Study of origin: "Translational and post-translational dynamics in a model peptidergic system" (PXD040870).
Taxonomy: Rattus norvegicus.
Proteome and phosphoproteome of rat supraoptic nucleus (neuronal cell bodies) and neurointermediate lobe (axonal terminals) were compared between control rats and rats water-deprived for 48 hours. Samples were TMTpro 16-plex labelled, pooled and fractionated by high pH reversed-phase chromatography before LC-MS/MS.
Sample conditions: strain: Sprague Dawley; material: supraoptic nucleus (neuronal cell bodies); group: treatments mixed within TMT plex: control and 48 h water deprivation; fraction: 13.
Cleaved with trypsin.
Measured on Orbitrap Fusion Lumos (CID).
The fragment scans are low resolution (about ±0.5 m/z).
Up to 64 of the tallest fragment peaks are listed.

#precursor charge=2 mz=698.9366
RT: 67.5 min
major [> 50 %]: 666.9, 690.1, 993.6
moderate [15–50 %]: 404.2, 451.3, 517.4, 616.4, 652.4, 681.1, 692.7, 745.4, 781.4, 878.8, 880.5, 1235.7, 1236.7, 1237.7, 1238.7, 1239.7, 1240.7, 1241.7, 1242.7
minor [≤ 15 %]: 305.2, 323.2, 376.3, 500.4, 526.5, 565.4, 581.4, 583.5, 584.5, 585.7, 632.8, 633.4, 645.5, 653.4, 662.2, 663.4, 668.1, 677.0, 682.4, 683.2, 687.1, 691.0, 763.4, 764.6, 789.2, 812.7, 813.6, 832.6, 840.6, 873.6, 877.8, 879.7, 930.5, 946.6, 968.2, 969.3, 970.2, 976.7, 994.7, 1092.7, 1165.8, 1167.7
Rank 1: [+304.2071]-VLVESNK[+304.2071] (very high)
Mods: a TMTpro tag on the N-terminus and a TMTpro tag on K7
Chemical formula: C50[13C]14H111N11[15N]4O18
Mass error: +0.3 ppm
Backbone bonds with an ion: 6 of 6
Source protein: Copper-transporting ATPase 1 (Atp7a, P70705)
Position in protein: 1053-1059
Taxon: Rattus norvegicus
Precursor neutral mass: 1395.859 Da
Residues whose order the peaks leave open: none
Assigned peaks: 451.3 = y1, 565.4 = y2, 652.4 = y3, 781.4 = y4, 880.5 = y5, 993.6 = y6, 404.2 = b1, 517.4 = b2, 616.4 = b3, 745.4 = b4, 832.6 = b5, 946.6 = b6, 763.4 = y4-H2O, 500.4 = b2-NH3, 376.3 = a1, 690.1 = parent-H2O++, 653.4 = y3 iso1, 994.7 = y6 iso1